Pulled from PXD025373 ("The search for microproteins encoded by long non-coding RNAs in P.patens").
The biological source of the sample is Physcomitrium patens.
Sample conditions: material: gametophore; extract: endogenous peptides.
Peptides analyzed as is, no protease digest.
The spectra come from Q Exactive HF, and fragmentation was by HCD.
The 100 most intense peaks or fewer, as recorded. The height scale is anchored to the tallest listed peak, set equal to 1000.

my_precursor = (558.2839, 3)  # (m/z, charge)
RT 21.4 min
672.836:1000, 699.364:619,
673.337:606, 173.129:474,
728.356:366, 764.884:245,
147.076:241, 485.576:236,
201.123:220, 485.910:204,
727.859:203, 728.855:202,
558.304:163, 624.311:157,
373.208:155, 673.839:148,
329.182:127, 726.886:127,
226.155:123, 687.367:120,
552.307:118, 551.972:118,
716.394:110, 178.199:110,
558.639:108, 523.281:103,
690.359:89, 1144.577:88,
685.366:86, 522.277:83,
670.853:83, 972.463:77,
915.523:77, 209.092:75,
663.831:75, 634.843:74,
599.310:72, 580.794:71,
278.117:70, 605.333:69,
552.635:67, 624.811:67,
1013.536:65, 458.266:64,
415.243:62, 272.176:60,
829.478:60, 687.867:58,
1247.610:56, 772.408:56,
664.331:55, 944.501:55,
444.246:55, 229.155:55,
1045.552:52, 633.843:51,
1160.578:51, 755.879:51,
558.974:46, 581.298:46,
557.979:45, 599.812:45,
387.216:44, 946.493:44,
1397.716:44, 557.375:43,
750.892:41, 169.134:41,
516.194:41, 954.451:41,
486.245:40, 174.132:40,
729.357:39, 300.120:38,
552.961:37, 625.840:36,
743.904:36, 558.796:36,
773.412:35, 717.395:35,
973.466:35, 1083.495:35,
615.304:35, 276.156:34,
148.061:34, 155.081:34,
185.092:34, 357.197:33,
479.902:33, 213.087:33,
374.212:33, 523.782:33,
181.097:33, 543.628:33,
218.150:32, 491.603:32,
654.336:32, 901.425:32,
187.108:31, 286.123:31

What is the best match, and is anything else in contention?
SIQPSDTDLGSKAPKE 99%

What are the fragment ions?
y13^2 672.836
y7-17 699.364
y13^2 13C 673.337
a2 173.129
y14-17^2 728.356
b2 201.123
y14-18^2 727.859
y14-17^2 13C 728.855
y12^2 624.311
y3 373.208
y13^2 13C2 673.839
b3 329.182
int(PK) 226.155
y7 716.394
y10^2 523.281
y13-18^2 663.831
y11^2 580.794
y12^2 13C 624.811
y8^2 415.243
y8 829.478
y12 1247.610
y13-18^2 13C 664.331
y9 944.501
y4 444.246
y10 1045.552
y11 1160.578
y11^2 13C 581.298
int(PSDTD) 516.194
a2 13C 174.132
y14-17^2 13C2 729.357
int(PSD) 300.120
y7 13C 717.395
b11-18 1083.495
b12^2 615.304
y2 276.156
y1 148.061
int(PS) 185.092
y3 13C 374.212
y10^2 13C 523.782
y3^2 187.108

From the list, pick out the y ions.
y1, y2, y3, y4, y7, y8, y9, y10, y11, y12 and y13.

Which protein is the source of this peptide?
33 kDa subunit of oxygen evolving system of photosystem II (LOC112277985, A9TSK0), residues 299 to 314 (other genes whose proteins hold it: 1).

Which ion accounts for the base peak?
The peak at m/z 672.836 is assigned to y13^2, which represents the last 13 residues (PSDTDLGSKAPKE), charge 2+.

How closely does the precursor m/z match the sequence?
The error is -1.0 ppm, given a calculated m/z of 558.2845.